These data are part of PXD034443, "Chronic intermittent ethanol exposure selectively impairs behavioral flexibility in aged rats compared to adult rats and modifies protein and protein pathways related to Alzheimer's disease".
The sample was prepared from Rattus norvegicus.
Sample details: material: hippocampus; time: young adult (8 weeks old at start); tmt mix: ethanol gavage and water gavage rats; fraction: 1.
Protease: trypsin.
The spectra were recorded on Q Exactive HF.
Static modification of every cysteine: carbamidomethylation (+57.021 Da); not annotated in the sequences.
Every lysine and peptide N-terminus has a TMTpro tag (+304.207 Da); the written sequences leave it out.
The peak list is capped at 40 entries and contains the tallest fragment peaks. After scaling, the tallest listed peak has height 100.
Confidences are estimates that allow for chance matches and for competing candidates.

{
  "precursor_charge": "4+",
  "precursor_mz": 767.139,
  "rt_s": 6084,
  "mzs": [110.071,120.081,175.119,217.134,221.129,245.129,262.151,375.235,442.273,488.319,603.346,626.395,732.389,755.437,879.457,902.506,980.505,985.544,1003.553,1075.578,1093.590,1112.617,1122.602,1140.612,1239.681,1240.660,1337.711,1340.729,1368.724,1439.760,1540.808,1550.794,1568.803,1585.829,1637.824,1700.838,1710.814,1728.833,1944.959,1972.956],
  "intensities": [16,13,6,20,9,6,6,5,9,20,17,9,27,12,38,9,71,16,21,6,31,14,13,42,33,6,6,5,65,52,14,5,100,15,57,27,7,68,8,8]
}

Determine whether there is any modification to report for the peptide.
None to report.

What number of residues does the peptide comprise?
A total of 23 residues.

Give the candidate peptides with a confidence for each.
HLAEFTHVEAECPFLTFEDLLSR
Chance of being right: 0.99

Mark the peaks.
175.119 = y(1) | 262.151 = y(2) | 375.235 = y(3) | 488.319 = y(4) | 603.346 = y(5) | 732.389 = y(6) | 879.457 = y(7) | 980.505 = y(8) | 1093.590 = y(9) | 1240.660 = y(10) | 1337.711 = y(11) | 442.273 = b(1) | 626.395 = b(3) | 755.437 = b(4) | 902.506 = b(5) | 1003.553 = b(6) | 1140.612 = b(7) | 1239.681 = b(8) | 1368.724 = b(9) | 1439.760 = b(10) | 1568.803 = b(11) | 1728.833 = b(12) | 1972.956 = b(14) | 1075.578 = y(9)-H2O | 985.544 = b(6)-H2O | 1122.602 = b(7)-H2O | 1550.794 = b(11)-H2O | 1710.814 = b(12)-H2O | 1112.617 = a(7) | 1340.729 = a(9) | 1540.808 = a(11) | 1700.838 = a(12) | 1944.959 = a(14) | 217.134 = int(PF-CO) | 245.129 = int(PF) | 110.071 = imm H | 120.081 = imm F

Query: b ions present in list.
b1, b3, b4, b5, b6, b7, b8, b9, b10, b11, b12 and b14.